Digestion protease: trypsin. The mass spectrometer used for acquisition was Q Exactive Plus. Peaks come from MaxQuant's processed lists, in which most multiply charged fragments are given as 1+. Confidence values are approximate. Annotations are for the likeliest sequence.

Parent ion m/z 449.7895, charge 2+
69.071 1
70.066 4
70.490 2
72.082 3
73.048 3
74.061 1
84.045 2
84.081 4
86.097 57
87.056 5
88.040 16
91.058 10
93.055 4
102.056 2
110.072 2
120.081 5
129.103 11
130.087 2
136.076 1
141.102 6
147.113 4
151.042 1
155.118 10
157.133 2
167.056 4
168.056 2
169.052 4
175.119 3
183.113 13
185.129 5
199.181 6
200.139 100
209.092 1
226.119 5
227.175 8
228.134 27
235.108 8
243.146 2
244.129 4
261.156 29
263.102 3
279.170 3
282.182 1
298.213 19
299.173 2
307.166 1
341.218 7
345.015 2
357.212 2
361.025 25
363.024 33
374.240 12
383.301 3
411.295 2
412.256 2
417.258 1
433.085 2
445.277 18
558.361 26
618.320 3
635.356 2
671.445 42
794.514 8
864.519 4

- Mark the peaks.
  m/z 147.113: y1
m/z 261.156: y2
m/z 374.240: y3
m/z 445.277: y4
m/z 558.361: y5
m/z 671.445: y6
m/z 228.134: b2
m/z 341.218: b3
m/z 129.103: y1-H2O
m/z 130.087: y1-NH3
m/z 243.146: y2-H2O
m/z 244.129: y2-NH3
m/z 357.212: y3-NH3
m/z 87.056: a1
m/z 200.139: a2
m/z 157.133: LA-CO internal
m/z 185.129: LA internal
m/z 199.181: II-CO internal
m/z 227.175: II internal
m/z 298.213: ILA internal
m/z 299.173: AIN internal
m/z 411.295: IILA internal
m/z 412.256: LAIN internal
m/z 84.081: imm(K-NH3)
m/z 86.097: imm(L/I)

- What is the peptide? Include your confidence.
  NIILAINK
Confidence in the match: high
Competing matches: nothing close

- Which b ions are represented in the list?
  b2 and b3.